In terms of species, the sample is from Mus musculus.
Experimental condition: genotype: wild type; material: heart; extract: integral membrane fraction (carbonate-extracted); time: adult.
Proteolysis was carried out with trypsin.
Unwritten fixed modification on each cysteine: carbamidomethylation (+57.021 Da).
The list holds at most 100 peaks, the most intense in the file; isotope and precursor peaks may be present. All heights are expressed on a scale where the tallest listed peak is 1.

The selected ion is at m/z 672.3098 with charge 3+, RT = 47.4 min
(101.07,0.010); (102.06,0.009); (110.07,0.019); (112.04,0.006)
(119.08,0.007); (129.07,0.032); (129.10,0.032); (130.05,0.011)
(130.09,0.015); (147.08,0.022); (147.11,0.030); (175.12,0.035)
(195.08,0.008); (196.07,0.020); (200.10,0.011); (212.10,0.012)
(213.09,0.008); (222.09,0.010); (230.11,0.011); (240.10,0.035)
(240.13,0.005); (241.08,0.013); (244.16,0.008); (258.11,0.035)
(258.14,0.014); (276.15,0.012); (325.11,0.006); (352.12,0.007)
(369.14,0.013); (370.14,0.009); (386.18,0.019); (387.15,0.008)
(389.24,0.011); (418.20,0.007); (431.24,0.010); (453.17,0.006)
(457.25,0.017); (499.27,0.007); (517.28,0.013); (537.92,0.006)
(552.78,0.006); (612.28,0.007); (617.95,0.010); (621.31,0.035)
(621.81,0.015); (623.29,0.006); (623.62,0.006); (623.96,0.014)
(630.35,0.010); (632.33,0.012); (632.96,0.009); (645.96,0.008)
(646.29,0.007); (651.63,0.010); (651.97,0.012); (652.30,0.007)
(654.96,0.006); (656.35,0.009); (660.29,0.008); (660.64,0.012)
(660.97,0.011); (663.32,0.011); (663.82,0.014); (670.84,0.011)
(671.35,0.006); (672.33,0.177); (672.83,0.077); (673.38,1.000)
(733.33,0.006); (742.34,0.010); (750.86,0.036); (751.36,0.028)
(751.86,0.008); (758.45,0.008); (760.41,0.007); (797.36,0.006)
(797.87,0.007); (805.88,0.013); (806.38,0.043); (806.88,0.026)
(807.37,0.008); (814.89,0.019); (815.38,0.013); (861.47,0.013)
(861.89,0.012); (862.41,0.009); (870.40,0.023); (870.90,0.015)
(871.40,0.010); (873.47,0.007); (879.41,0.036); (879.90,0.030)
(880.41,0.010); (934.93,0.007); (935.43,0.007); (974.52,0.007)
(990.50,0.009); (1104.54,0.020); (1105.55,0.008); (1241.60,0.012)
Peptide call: T[Formyl]QEQCVHNETKNELEK [50%]; [Formyl]-TQEQCVHNETKNELEK [35%]; something else [15%]
The fragments leave the site open.
Peak identities for the first candidate:
* 147.11 = y1
* 276.15 = y2
* 389.24 = y3
* 632.33 = y5
* 760.41 = y6
* 861.47 = y7
* 431.24 = y7(2+)
* 990.50 = y8
* 1104.54 = y9
* 552.78 = y9(2+)
* 1241.60 = y10
* 621.31 = y10(2+)
* 750.86 = y12(2+)
* 814.89 = y13(2+)
* 879.41 = y14(2+)
* 258.11 = b2
* 387.15 = b3
* 870.40 = b14(2+)
* 129.10 = y1-H2O
* 130.09 = y1-NH3
* 258.14 = y2-H2O
* 742.34 = y12-NH3(2+)
* 805.88 = y13-H2O(2+)
* 806.38 = y13-NH3(2+)
* 934.93 = y15-NH3(2+)
* 240.10 = b2-H2O
* 241.08 = b2-NH3
* 369.14 = b3-H2O
* 861.89 = b14-NH3(2+)
* 102.06 = a1
* 230.11 = a2
* 101.07 = immonium Q
* 110.07 = immonium H
* 621.81 = y10(2+)+i
* 751.36 = y12(2+)+i
* 806.88 = y13-NH3(2+)+i
* 807.37 = y13-NH3(2+)+2i
* 935.43 = y15-NH3(2+)+i
* 1105.55 = y9+i